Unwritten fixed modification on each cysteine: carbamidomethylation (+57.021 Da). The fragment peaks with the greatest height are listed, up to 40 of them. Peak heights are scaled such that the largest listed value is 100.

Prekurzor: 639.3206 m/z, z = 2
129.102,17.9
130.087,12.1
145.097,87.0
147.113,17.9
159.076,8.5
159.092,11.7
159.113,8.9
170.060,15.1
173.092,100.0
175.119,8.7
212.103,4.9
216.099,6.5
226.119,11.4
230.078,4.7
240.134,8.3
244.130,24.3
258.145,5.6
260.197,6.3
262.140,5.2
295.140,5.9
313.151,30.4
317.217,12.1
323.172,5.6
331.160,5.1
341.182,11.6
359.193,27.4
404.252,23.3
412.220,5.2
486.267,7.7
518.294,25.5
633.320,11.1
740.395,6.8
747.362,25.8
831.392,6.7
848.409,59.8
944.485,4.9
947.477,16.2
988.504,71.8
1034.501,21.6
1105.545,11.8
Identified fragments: 147.113: y1, 260.197: y2, 317.217: y3, 404.252: y4, 518.294: y5, 633.320: y6, 747.362: y7, 848.409: y8, 947.477: y9, 1034.501: y10, 1105.545: y11, 173.092: b2, 244.130: b3, 331.160: b4, 129.102: y1-H2O, 130.087: y1-NH3, 831.392: y8-NH3, 226.119: b3-H2O, 313.151: b4-H2O, 412.220: b5-H2O, 145.097: a2, 159.076: internal AS, 216.099: internal TN, 230.078: internal ND, 240.134: internal ASV-H2O, 258.145: internal ASV, 359.193: internal ASVT
Assignment: TAASVTNDNSGLK
Chance of being right: 99%
Not ruled out: none in contention
Theoretical neutral mass: 1276.6259 Da
Share of listed intensity explained: 78%
Protein: Sucrase-isomaltase, intestinal (Sis, F8VQM5)
Cleavage: one end was not made by the enzyme

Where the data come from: The biological material was derived from Mus musculus. The study asks whether the gut senses metabolic changes and passes them to other tissues through extracellular vesicles. Small intestine-derived extracellular vesicles from mice fed a low-fat diet (healthy) or a high-fat diet (diet-induced prediabetes) were compared by label-free proteomics, with three mice per diet. Experimental condition: material: small intestine-derived extracellular vesicles; treatment: high-fat diet; extract: ultracentrifugation and sucrose cushion EV pellet. Peptides were generated by digestion with trypsin. Mass spectrometer used: Q Exactive HF.